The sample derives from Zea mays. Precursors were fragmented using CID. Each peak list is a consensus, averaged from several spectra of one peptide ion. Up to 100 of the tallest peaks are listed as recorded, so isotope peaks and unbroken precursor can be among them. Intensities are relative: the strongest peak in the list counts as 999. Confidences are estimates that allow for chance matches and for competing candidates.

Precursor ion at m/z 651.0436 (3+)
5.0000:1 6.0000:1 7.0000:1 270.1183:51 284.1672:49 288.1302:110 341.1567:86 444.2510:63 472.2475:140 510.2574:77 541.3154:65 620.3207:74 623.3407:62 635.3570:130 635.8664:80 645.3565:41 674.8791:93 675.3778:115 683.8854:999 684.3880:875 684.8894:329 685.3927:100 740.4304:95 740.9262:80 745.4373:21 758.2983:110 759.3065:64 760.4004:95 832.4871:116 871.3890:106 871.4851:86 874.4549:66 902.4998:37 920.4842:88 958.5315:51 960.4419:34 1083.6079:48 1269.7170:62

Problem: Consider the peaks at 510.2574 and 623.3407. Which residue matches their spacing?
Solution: Here the gap is 113.0833, a match for leucine or isoleucine (L/I) with its residue mass of 113.0841.

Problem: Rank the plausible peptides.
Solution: WTALIPPITVVHLPEHK - near certain

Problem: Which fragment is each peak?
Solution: y2 (284.1672), y4 (510.2574), y5 (623.3407), y6 (760.4004), y8 (958.5315), y11 (1269.7170), y11^2+ (635.3570), y12^2+ (683.8854), y13^2+ (740.4304), y15^2+ (832.4871), b2 (288.1302), b4 (472.2475), y12-18^2+ (674.8791), y12-17^2+ (675.3778), b2-18 (270.1183), b3-18 (341.1567), a4 (444.2510), precursor-17^3+ (645.3565), y11^2+ isotope (635.8664), y12^2+ isotope (684.3880), y12^2+ 2nd isotope (684.8894), y12^2+ 3rd isotope (685.3927), y13^2+ isotope (740.9262)